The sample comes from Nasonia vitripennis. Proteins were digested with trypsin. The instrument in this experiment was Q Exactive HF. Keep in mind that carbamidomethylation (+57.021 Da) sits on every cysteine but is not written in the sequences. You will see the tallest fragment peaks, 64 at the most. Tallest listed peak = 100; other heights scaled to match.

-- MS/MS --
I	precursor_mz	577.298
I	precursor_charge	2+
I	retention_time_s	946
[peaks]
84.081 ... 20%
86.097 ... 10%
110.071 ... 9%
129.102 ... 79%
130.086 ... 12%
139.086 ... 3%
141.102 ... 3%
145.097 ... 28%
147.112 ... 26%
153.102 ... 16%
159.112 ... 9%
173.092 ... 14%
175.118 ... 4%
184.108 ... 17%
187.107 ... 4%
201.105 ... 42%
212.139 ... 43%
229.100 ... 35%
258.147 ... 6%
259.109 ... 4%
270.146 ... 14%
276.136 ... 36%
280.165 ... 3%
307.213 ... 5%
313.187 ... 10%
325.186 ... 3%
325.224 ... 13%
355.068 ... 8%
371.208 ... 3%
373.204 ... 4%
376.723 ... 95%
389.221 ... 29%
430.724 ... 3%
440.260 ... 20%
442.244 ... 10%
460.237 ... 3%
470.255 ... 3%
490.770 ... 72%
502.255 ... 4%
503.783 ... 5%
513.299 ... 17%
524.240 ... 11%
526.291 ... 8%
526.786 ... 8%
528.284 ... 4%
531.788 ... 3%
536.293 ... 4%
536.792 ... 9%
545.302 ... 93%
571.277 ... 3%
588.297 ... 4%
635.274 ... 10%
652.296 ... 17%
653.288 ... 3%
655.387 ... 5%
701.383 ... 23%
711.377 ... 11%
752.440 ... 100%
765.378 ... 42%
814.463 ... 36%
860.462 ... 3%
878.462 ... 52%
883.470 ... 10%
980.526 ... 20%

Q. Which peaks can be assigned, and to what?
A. 147.112 [y1]; 524.240 [y4]; 652.296 [y5]; 765.378 [y6]; 503.783 [y8^2]; 276.136 [b2]; 389.221 [b3]; 129.102 [y1-H2O]; 130.086 [y1-NH3]; 258.147 [y2-H2O]; 460.237 [y4-CH4SO]; 588.297 [y5-CH4SO]; 635.274 [y5-NH3]; 701.383 [y6-CH4SO]; 814.463 [y7-CH4SO]; 212.139 [b2-CH4SO]; 259.109 [b2-NH3]; 325.224 [b3-CH4SO]; 371.208 [b3-H2O]; 430.724 [b7-H2O^2]; 545.302 [precursor-CH4SO^2]; 84.081 [immonium K-NH3]; 86.097 [immonium L/I]

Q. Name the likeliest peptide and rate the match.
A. M[+15.9949]KLLQM[+15.9949]TEK
Confidence in the match: high
Alternatives: none found

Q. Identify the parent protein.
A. Uncharacterized protein (A0A7M7Q3P4), residues 534 to 542.

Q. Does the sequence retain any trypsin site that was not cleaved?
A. 1 altogether: after K2.

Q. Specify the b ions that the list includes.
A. b2 and b3.